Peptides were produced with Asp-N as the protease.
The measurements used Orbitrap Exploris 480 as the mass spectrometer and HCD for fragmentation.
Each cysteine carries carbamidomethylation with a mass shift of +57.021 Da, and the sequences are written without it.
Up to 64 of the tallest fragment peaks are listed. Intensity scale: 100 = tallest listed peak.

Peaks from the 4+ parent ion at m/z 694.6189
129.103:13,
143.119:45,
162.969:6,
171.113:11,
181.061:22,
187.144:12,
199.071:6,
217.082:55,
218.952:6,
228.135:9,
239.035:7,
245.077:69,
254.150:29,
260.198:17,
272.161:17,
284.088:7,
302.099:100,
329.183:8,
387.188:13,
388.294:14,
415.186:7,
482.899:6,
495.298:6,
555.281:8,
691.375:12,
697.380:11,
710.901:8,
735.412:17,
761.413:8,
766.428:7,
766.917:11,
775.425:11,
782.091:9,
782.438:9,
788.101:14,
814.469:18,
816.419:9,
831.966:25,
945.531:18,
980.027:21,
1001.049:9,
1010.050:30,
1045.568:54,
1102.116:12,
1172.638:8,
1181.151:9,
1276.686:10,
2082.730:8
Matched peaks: 143.119 = int(GI-CO), 171.113 = int(GI), 217.082 = a2+, 228.135 = int(NL), 245.077 = b2+, 260.198 = y2+, 272.161 = y7+++, 284.088 = b3-H2O+, 302.099 = b3+, 329.183 = int(GIGT), 387.188 = a4+, 388.294 = y3+, 415.186 = b4+, 555.281 = int(PDVN(deam)K), 697.380 = y18+++, 710.901 = y12++, 766.917 = y13-NH3++, 775.425 = y13++, 814.469 = y7+, 831.966 = y14++, 945.531 = y16++, 1001.049 = y17-H2O++, 1010.050 = y17++, 1045.568 = y18++, 1102.116 = y19++, 1172.638 = y21-NH3++, 1181.151 = y21++
Possible sequences:
  DEGIGTLAENLLEALREHPDVN(deam)KKI: probable, 95%
Modifications: deamidation on N22
Monoisotopic mass: 2774.4450 Da